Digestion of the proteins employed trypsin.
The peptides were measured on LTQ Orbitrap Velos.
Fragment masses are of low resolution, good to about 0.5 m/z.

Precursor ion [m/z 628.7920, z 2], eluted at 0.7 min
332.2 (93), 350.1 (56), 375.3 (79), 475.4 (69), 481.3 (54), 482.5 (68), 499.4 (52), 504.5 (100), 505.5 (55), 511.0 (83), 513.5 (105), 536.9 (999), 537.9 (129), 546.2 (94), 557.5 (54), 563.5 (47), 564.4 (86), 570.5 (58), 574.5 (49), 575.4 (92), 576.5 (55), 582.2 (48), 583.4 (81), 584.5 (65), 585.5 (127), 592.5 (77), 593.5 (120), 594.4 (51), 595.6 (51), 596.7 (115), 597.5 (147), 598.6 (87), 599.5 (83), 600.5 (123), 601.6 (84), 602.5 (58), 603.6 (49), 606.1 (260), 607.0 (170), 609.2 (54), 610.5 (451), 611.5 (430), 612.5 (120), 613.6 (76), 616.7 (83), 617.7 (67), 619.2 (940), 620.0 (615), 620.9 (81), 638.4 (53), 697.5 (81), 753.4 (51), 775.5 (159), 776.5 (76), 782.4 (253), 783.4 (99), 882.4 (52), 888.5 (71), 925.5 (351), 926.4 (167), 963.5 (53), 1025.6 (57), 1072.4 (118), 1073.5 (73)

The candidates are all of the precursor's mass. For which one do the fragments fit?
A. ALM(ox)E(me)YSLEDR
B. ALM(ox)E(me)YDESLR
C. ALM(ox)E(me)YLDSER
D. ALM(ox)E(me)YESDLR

ALM(ox)E(me)YDESLR (B).

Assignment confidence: 90%
Identified fragments: 536.9 -> y8++, 619.2 -> y5+, 925.5 -> y7+, 782.4 -> y6+, 926.4 -> y7+ M+1, 593.5 -> y9++, 1072.4 -> y8+, 783.4 -> y6+ M+1, 332.2 -> b3+, 375.3 -> y3+, 1073.5 -> y8+ M+1, 475.4 -> b4+, 638.4 -> b5+, 882.4 -> b7+, 753.4 -> b6+